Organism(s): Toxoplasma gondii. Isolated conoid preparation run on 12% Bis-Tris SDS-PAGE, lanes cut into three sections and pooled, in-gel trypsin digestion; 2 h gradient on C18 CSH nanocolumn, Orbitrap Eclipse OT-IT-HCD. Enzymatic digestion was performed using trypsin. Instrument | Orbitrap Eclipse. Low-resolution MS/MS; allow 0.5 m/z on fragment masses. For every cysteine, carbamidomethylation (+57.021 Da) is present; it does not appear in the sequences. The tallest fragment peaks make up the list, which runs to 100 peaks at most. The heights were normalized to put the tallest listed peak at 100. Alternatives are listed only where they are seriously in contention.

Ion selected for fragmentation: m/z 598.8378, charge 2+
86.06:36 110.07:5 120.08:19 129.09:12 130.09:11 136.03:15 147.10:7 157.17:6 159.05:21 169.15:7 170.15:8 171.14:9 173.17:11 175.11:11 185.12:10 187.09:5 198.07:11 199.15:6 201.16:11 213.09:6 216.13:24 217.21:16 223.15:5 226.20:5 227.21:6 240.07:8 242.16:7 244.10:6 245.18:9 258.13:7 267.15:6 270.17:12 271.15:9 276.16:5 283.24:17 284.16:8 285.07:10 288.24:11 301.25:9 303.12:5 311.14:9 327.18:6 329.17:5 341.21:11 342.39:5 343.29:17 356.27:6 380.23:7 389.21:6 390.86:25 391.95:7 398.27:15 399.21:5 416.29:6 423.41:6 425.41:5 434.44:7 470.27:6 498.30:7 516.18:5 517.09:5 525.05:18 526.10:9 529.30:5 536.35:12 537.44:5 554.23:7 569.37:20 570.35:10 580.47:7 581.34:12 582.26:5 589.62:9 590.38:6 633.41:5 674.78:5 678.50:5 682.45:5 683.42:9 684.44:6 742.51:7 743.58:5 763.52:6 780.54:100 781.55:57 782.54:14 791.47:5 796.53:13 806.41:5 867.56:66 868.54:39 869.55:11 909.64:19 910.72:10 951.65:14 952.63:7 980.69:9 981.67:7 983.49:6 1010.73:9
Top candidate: WTLNLPEPVK
P(correct): 0.99
Mods: none
Molecular formula: C57H89N13O15
Explained intensity: 17%
Bond coverage: 8 of 9
Observed mass: 1195.661 Da
Explained peaks:
Imm-L/I: 86.06
y_1-18: 129.09
y_1: 147.10
b_2-18: 270.17
b_2: 288.24
y_3: 343.29
b_4-17: 498.30
y_5: 569.37
y_6: 682.45
y_7: 796.53
y_8: 909.64
y_8 iso1: 910.72
b_8: 951.65
b_8 iso1: 952.63
y_9: 1010.73